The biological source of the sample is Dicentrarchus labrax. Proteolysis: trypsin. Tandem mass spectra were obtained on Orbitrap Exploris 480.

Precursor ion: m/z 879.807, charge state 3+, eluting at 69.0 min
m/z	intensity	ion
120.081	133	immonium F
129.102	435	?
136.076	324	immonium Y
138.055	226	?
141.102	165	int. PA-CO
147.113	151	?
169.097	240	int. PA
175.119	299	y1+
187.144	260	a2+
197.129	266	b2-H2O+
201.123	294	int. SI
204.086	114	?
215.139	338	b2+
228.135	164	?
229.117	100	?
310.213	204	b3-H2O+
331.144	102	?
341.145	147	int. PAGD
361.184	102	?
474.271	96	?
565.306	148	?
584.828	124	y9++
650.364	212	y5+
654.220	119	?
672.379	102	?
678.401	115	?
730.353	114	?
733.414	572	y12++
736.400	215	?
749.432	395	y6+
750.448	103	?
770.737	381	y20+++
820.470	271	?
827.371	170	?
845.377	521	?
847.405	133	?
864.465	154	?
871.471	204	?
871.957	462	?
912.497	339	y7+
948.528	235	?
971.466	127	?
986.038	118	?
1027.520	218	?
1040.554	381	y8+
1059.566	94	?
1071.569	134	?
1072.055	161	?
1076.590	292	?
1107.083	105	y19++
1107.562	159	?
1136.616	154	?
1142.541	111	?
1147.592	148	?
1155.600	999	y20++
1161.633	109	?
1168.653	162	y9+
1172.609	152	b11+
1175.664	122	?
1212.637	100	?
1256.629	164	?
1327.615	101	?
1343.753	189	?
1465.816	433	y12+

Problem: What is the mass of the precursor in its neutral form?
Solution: Evaluating 3 × (m/z − 1.00728) gives 2636.399 Da.

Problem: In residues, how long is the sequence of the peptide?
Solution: Its length is 23 residues.

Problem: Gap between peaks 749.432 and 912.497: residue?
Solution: The spacing of 163.065 matches tyrosine (Y), whose residue mass is 163.063.

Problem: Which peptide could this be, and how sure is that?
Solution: LTIPAGDFNKDPSIKQYVYLQAR
Probability correct: 99%